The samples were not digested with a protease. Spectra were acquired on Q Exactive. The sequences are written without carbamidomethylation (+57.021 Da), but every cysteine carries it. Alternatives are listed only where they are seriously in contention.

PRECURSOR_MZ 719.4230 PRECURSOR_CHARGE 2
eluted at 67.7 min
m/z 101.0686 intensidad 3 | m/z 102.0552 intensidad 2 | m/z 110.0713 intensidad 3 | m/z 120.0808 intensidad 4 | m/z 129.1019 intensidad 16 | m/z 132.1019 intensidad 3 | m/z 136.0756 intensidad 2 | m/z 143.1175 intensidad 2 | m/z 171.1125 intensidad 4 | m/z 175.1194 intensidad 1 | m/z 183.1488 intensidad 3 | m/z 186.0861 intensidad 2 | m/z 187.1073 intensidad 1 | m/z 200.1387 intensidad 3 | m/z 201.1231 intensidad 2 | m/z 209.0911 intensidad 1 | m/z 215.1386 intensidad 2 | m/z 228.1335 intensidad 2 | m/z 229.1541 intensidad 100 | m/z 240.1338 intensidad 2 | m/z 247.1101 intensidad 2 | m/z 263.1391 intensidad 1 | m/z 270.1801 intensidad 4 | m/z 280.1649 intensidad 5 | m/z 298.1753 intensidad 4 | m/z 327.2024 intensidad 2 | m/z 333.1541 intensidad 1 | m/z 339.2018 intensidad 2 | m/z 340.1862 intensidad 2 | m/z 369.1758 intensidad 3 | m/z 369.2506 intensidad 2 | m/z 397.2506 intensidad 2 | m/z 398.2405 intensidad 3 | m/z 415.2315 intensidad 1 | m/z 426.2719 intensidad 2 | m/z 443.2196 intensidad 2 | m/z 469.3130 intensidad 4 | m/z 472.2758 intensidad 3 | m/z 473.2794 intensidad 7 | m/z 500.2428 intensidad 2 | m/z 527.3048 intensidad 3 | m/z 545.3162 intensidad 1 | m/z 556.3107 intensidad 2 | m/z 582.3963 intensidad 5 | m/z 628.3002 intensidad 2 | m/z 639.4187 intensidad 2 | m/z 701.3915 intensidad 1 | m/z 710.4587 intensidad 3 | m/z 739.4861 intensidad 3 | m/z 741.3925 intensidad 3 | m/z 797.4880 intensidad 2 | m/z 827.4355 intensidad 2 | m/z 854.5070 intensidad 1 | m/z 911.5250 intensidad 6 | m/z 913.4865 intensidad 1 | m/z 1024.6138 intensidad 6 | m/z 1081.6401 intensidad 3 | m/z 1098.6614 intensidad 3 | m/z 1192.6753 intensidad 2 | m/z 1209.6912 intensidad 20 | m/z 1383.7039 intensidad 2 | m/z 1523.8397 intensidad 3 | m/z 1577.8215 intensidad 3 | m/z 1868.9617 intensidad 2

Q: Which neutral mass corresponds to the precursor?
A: Subtract 1.00728 from the m/z and multiply the result by 2: 1436.831 Da.

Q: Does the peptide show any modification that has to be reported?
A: No modification to report.

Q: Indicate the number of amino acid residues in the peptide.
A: Length: 16 residues.

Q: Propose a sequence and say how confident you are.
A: AKVAVLGASGGIGQPL (near certain, 99%)

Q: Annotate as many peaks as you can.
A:
y1	132.1019
y2	229.1541
b2	200.1387
b5	469.3130
b6	582.3963
b7	639.4187
b8	710.4587
b9	797.4880
b10	854.5070
b11	911.5250
b12	1024.6138
b13	1081.6401
b14	1209.6912
y3-H2O	339.2018
y3-NH3	340.1862
b14-NH3	1192.6753
int. VA-CO	143.1175
int. VA	171.1125
int. GQ	186.0861
int. GGI	228.1335
int. VAV	270.1801